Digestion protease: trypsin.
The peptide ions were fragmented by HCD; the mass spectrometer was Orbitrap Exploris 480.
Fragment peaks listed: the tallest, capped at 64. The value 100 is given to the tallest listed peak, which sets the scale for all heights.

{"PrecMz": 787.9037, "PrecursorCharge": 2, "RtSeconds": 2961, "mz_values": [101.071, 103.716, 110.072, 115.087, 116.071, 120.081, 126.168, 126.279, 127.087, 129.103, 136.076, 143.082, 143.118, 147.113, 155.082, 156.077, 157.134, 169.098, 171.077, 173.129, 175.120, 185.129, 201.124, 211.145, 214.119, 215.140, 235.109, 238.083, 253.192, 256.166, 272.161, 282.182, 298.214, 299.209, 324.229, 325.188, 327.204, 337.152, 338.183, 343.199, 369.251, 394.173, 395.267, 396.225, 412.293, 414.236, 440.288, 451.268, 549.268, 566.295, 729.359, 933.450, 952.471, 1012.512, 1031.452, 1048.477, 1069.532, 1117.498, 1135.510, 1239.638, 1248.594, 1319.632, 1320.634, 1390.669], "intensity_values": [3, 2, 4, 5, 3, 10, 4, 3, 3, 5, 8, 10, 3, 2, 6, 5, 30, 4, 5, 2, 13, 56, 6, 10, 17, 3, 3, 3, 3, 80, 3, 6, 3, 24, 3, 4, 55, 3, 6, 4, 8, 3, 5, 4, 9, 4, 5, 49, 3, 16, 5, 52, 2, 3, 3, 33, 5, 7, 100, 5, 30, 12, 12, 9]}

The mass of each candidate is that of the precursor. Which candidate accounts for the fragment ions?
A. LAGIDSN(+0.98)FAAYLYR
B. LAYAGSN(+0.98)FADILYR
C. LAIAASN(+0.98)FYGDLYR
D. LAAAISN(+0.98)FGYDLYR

D
Matches (b and y ions) = 5 for A, 6 for B, 13 for C and 15 for D.

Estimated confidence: 0.99
Ions assigned: 115.09 = int AA-28; 120.08 = immonium F; 136.08 = immonium Y; 143.08 = int AA; 157.13 = a2; 173.13 = int IS-28; 175.12 = y1; 185.13 = b2; 201.12 = int IS; 214.12 = int AAA; 256.17 = b3; 272.16 = int AIS; 299.21 = a4; 327.20 = b4; 338.18 = y2; 343.20 = int AAIS; 412.29 = a5; 440.29 = b5; 451.27 = y3; 549.27 = y4-17; 566.30 = y4; 729.36 = y5; 933.45 = y7; 1031.45 = y8-17; 1048.48 = y8; 1117.50 = y9-18; 1135.51 = y9; 1248.59 = y10; 1319.63 = y11; 1320.63 = y11 isotope; 1390.67 = y12